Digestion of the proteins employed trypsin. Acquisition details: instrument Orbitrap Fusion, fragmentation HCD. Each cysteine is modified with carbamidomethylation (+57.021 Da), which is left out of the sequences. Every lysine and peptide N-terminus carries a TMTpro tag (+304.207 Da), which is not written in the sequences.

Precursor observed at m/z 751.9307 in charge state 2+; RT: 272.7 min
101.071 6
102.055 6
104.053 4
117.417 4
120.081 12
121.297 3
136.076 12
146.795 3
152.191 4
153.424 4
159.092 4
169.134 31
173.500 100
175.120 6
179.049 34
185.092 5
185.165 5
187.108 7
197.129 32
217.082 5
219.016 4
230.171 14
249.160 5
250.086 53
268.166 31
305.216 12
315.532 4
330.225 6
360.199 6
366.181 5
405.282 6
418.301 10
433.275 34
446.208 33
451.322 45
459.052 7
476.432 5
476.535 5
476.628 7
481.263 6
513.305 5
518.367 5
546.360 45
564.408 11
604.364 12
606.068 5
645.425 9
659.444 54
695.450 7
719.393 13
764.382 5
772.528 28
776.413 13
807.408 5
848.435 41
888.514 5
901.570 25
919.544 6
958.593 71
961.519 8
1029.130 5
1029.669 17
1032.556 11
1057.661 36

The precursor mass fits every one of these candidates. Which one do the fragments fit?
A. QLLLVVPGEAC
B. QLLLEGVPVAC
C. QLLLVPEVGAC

B - QLLLEGVPVAC. Count of matched b and y ions: 6 for A, 10 for B and 6 for C.

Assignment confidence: 99%
Annotated peaks:
101.071	immonium Q
102.055	immonium E
169.134	int(VP-CO)
179.049	y1
197.129	int(VP)
250.086	y2
268.166	int(PVA)
305.216	cleaved tag
405.282	a1
433.275	b1
446.208	y4
518.367	a2
546.360	b2
659.444	b3
772.528	b4
901.570	b5
958.593	b6
1029.669	a7
1057.661	b7